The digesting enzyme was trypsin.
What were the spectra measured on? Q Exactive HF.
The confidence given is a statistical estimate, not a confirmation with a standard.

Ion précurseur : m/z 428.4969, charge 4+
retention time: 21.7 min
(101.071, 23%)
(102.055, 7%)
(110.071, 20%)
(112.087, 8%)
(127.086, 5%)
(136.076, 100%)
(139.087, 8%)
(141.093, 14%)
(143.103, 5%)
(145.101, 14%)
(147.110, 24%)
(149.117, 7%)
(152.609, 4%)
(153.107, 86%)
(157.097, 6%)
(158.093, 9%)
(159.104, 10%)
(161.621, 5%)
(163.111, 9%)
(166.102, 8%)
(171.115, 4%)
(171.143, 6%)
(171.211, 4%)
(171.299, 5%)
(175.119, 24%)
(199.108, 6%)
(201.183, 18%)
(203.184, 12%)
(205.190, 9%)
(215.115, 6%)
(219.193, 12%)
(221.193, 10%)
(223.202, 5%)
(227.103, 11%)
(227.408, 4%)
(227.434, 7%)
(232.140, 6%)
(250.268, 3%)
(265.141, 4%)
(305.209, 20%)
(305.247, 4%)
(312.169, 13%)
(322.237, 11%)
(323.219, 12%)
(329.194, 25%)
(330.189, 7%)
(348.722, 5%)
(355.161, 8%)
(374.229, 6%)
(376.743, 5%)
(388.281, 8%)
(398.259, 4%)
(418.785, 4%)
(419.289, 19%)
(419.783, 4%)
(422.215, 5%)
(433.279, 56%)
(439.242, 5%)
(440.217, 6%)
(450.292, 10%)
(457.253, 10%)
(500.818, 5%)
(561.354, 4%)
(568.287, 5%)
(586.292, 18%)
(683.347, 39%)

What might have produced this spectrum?
[+304.2054]-QK[+304.2054]YPEQPGR
Confidence: very strong, 99%

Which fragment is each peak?
ion	m/z
imm Q	101.071
imm E	102.055
imm R-17	112.087
imm Y	136.076
y1-17	158.093
y1	175.119
y2-17	215.115
y2	232.140
y3-17	312.169
y3	329.194
internal PEQ	355.161
y4-18	439.242
y4	457.253
y5-18	568.287
y5	586.292
y6	683.347

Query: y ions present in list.
y1, y2, y3, y4, y5 and y6.

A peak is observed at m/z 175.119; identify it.
Peak m/z 175.119 -> y1: the last residue (R), charge 1+.

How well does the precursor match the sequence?
A theoretical m/z of 428.4991 puts the error at -5.2 ppm.